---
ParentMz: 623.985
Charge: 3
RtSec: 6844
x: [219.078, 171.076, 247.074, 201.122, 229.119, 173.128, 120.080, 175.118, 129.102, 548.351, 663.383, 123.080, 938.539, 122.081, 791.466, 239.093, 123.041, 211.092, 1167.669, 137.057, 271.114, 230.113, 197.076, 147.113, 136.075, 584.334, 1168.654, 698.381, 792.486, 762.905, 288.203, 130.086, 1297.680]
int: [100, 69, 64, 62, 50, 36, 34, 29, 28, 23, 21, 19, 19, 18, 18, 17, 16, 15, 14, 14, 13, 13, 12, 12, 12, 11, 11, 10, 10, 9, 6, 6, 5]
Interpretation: DMVEVETQFKDFLLR, 99%
PTMs: none | Molecular formula: C84H132N20O26S | Backbone bonds with an ion: 10 of 14 | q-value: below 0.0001 | Measured neutral mass: 1868.933 Da
Annotation: 120.080 imm(F) | 175.118 y1 | 201.122 int(VE-CO) | 219.078 a2 | 229.119 int(VE) | 230.113 int(TQ) | 247.074 b2 | 288.203 y2 | 548.351 y4 | 584.334 y9²⁺ | 663.383 y5 | 698.381 y11²⁺ | 762.905 y12²⁺ | 791.466 y6 | 938.539 y7 | 1167.669 y9

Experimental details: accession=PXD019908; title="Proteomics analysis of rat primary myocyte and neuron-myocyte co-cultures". Derived from Rattus norvegicus. Digestion protease: trypsin. Instrument used: Q Exactive.